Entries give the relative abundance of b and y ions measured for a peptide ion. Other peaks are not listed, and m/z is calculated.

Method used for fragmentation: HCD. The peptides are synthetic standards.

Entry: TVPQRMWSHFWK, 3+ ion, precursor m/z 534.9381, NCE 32
147.113;8 [y(1)]|201.123;17 [b(2)]|309.163;1 [y(4)^2]|333.192;16 [y(2)]|480.261;7 [y(3)]|589.290;1 [y(8)^2]|617.319;2 [y(4)]|653.319;6 [y(9)^2]|701.846;100 [y(10)^2]|704.352;2 [y(5)]|
890.431;1 [y(6)]

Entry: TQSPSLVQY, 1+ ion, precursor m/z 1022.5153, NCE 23
230.114;2 [b(2)]|310.140;6 [y(2)]|317.146;4 [b(3)]|409.208;4 [y(3)]|414.198;1 [b(4)]|501.230;5 [b(5)]|522.292;3 [y(4)]|609.324;1 [y(5)]|614.314;38 [b(6)]|706.377;94 [y(6)]|
713.383;100 [b(7)]|793.409;59 [y(7)]|841.441;48 [b(8)]|921.468;1 [y(8)]

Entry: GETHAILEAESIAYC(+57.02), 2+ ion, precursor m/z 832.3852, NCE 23
179.048;51 [y(1)]|342.112;100 [y(2)]|413.149;41 [y(3)]|496.215;4 [b(5)]|526.233;7 [y(4)]|569.772;13 [b(11)^2]|609.299;10 [b(6)]|613.265;5 [y(5)]|626.314;13 [b(12)^2]|661.833;43 [b(13)^2]|
722.383;12 [b(7)]|742.308;3 [y(6)]|743.365;9 [b(14)^2]|813.345;7 [y(7)]|851.426;12 [b(8)]|922.463;11 [b(9)]|942.387;4 [y(8)]|1051.505;21 [b(10)]|1055.471;3 [y(9)]|1138.537;17 [b(11)]|
1251.622;21 [b(12)]|1322.659;93 [b(13)]|1485.722;21 [b(14)]

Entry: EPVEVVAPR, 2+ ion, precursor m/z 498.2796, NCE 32
175.119;15 [y(1)]|221.642;1 [y(4)^2]|227.103;3 [b(2)]|271.176;1 [y(5)^2]|272.172;24 [y(2)]|335.698;1 [y(6)^2]|343.209;51 [y(3)]|385.232;1 [y(7)^2]|433.758;6 [y(8)^2]|442.277;100 [y(4)]|
455.214;2 [b(4)]|541.346;76 [y(5)]|554.282;1 [b(5)]|670.388;70 [y(6)]|769.457;35 [y(7)]|866.509;1 [y(8)]

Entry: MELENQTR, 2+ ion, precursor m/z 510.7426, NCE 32
175.119;7 [y(1)]|261.090;56 [b(2)]|276.167;6 [y(2)]|374.174;6 [b(3)]|380.701;5 [y(6)^2]|404.225;5 [y(3)]|518.268;34 [y(4)]|647.311;48 [y(5)]|760.395;100 [y(6)]|889.437;38 [y(7)]

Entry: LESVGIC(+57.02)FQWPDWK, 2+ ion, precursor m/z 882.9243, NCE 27
147.113;7 [y(1)]|243.134;37 [b(2)]|330.166;28 [b(3)]|333.192;30 [y(2)]|429.234;3 [b(4)]|448.219;6 [y(3)]|486.256;9 [b(5)]|545.272;100 [y(4)]|583.758;4 [y(8)^2]|599.340;6 [b(6)]|
640.300;1 [y(9)^2]|668.811;3 [y(10)^2]|718.345;8 [y(11)^2]|731.351;35 [y(5)]|759.371;3 [b(7)]|761.861;8 [y(12)^2]|826.382;1 [y(13)^2]|859.410;12 [y(6)]|906.439;1 [b(8)]|1006.478;22 [y(7)]|
1034.498;4 [b(9)]|1166.509;63 [y(8)]|1220.577;7 [b(10)]|1279.593;13 [y(9)]|1336.614;57 [y(10)]|1432.657;1 [b(12)]|1435.683;6 [y(11)]|1522.715;9 [y(12)]